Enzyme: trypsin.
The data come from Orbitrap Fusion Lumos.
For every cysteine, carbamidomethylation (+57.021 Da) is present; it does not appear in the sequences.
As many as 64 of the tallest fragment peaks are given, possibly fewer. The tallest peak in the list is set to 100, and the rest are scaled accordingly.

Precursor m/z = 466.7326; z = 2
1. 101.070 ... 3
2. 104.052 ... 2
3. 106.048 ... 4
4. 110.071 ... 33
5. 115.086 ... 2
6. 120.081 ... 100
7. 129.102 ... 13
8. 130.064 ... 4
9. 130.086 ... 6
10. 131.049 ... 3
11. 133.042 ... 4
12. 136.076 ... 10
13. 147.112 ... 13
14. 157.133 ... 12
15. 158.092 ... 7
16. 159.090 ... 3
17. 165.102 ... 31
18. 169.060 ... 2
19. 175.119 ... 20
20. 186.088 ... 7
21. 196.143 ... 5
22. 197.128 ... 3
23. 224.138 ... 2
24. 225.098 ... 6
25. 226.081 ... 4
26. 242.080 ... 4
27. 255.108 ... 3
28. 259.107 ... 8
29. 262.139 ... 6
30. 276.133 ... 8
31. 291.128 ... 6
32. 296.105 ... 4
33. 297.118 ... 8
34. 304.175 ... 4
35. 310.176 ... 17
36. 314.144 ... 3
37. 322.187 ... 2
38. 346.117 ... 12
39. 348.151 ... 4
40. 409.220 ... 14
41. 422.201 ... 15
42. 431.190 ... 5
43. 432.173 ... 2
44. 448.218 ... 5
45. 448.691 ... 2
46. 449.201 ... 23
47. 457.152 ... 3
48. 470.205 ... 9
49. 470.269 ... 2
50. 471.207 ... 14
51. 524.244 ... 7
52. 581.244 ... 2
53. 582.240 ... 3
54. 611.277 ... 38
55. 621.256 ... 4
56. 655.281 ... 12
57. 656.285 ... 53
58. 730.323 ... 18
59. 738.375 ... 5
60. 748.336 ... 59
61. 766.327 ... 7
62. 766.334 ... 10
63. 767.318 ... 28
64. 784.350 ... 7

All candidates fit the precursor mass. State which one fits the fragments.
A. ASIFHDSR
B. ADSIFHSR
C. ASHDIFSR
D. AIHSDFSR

D - AIHSDFSR. Count of matched b and y ions: 1 for A, 1 for B, 3 for C and 6 for D.

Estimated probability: 0.99
Peak labels:
175.119  y1
611.277  y5
748.336  y6
322.187  b3
409.220  b4
524.244  b5
158.092  y1-NH3
730.323  y6-H2O
304.175  b3-H2O
157.133  a2
225.098  HS internal
110.071  imm(H)
120.081  imm(F)